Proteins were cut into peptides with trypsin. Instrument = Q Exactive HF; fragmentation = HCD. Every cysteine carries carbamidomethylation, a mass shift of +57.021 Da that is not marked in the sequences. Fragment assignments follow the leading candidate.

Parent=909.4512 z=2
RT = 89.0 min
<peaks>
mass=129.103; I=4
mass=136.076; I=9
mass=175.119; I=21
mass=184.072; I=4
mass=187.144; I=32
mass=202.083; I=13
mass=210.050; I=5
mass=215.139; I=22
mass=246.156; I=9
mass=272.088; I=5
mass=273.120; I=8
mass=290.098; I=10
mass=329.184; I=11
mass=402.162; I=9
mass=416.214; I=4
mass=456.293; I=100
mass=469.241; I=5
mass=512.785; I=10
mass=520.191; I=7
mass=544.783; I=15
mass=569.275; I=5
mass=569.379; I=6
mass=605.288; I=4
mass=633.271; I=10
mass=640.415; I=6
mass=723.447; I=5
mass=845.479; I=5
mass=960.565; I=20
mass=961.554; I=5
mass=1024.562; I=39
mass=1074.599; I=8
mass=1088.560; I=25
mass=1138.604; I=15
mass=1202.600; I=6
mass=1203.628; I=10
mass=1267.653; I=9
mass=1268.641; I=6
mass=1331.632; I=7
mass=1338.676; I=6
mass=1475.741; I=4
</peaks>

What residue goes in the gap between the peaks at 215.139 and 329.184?
The distance between the peaks is 114.045, which fits the residue mass of asparagine (N), 114.043.

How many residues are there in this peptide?
Residue count: 17.

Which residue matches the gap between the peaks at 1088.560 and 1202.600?
The gap amounts to 114.040; the matching residue is asparagine (N) at residue mass 114.043.

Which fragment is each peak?
y(1)+ 175.119; int NS-H2O 184.072; a(2)+ 187.144; int NS 202.083; b(2)+ 215.139; y(2)+ 246.156; int NSA 273.120; b(3)+ 329.184; int NSAE 402.162; b(4)+ 416.214; y(4)+ 456.293; b(5)-H2O+ 469.241; y(10)-CH4SO++ 512.785; int PGM[Oxidation]M[Oxidation]A 520.191; y(10)++ 544.783; y(5)+ 569.379; int PGM[Oxidation]M[Oxidation]AI 633.271; y(6)+ 640.415; y(7)-CH4SO+ 723.447; y(10)-CH4SO+ 1024.562; y(10)+ 1088.560; y(11)-CH4SO+ 1138.604; y(11)+ 1202.600; y(12)-CH4SO+ 1267.653; y(13)-CH4SO+ 1338.676

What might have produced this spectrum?
#1 TINSAENPGM[Oxidation]M[Oxidation]AIPLAR (almost certain, 99%)

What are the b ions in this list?
b2, b3 and b4.

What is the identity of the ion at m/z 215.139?
m/z 215.139 = b(2)+; the first 2 residues (TI), charge 1+.

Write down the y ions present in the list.
y1, y2, y4, y5, y6, y10 and y11.